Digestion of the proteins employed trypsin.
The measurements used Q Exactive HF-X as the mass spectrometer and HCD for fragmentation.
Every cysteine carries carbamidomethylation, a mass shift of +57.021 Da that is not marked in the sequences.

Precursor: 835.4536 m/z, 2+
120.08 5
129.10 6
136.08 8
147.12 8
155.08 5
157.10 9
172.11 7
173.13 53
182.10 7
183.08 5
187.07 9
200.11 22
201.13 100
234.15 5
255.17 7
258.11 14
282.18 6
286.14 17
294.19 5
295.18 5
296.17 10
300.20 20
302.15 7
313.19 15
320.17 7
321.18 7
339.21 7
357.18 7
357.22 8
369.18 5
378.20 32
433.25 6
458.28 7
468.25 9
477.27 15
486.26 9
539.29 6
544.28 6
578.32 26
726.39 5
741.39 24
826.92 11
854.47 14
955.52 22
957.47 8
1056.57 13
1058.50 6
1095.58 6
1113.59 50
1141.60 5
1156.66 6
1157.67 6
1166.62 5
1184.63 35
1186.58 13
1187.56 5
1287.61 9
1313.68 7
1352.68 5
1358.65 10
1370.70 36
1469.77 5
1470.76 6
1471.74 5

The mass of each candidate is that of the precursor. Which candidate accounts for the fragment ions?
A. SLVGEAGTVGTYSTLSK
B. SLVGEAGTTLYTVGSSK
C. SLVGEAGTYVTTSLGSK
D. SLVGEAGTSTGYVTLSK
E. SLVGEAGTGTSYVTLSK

Option: B; peptide: SLVGEAGTTLYTVGSSK.

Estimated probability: 90%
Peak labels:
129.10 → y1-H2O
136.08 → Y immonium
147.12 → y1
157.10 → int(VG)
173.13 → a2
187.07 → int(GE)
201.13 → b2
234.15 → y2
258.11 → int(GEA)
282.18 → b3-H2O
286.14 → int(VGE)
300.20 → b3
321.18 → y3
339.21 → b4-H2O
357.18 → int(VGEA)
357.22 → b4
378.20 → y4
468.25 → b5-H2O
477.27 → y5
486.26 → b5
539.29 → b6-H2O
578.32 → y6
726.39 → y15-H2O²⁺
741.39 → y7
854.47 → y8
955.52 → y9
1056.57 → y10
1095.58 → y11-H2O
1113.59 → y11
1166.62 → y12-H2O
1184.63 → y12
1313.68 → y13
1352.68 → y14-H2O
1370.70 → y14
1469.77 → y15
1470.76 → y15 13C